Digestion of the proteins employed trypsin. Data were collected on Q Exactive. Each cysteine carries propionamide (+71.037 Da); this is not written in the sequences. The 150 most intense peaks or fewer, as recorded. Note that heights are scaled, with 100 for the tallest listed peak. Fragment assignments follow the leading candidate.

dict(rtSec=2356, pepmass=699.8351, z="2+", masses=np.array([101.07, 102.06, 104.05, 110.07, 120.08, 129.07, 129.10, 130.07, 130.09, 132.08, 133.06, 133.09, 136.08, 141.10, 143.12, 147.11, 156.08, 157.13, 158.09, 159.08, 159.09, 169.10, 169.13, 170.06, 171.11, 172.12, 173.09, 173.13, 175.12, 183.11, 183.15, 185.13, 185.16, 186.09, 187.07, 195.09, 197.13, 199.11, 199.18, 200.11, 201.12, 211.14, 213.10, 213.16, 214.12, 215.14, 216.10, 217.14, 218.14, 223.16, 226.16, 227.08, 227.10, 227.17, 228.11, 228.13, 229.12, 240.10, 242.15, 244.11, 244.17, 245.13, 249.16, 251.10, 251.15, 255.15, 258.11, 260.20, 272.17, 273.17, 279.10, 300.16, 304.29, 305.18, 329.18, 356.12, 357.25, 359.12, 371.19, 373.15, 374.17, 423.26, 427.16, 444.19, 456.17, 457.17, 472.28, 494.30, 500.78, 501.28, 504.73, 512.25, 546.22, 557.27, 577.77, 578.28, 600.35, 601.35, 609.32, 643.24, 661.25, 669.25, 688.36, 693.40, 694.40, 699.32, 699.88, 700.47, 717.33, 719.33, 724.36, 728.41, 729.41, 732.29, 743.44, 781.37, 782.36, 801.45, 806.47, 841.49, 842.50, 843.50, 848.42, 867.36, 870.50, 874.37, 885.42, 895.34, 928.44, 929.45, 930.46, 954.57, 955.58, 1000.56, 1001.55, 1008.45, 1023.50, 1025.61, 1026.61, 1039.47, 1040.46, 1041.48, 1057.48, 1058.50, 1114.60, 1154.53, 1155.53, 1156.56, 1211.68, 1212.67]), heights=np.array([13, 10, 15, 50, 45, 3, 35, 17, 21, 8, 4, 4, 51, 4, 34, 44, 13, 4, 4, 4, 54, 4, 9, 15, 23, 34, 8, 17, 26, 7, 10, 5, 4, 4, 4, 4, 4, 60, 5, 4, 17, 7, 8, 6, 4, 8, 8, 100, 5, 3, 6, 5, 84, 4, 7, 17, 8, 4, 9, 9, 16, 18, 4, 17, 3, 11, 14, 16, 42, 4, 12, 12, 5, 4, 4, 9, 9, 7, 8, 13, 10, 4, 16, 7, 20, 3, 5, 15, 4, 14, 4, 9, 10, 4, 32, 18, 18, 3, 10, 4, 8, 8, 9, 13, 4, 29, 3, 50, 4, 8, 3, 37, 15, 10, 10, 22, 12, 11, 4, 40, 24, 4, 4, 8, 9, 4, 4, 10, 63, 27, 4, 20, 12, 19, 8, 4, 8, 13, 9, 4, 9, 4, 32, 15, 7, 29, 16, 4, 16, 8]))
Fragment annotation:
147.11 → y1
260.20 → y2
423.26 → y3
494.30 → y4
609.32 → y5
781.37 → y7
928.44 → y8
1057.48 → y9
1154.53 → y10
577.77 → y10^2+
245.13 → b2
129.10 → y1-H2O
130.09 → y1-NH3
1039.47 → y9-H2O
1040.46 → y9-NH3
217.14 → a2
359.12 → internal-GDDA
374.17 → internal-PEF
546.22 → internal-PEFGD
661.25 → internal-PEFGDD
102.06 → imm(E)
104.05 → imm(M)
120.08 → imm(F)
136.08 → imm(Y)
218.14 → a2 iso1
929.45 → y8 iso1
1058.50 → y9 iso1
1155.53 → y10 iso1
Top hit: MIPEFGDDAYIK [0.99]
Elemental formula: C64H95N13O20S | Calculated monoisotopic mass: 1397.6537 Da | Share of listed intensity explained: 31% | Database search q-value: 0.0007 | Neutral mass: 1397.656 Da | Order not fixed by the main ion series: M1-I2, G6-D7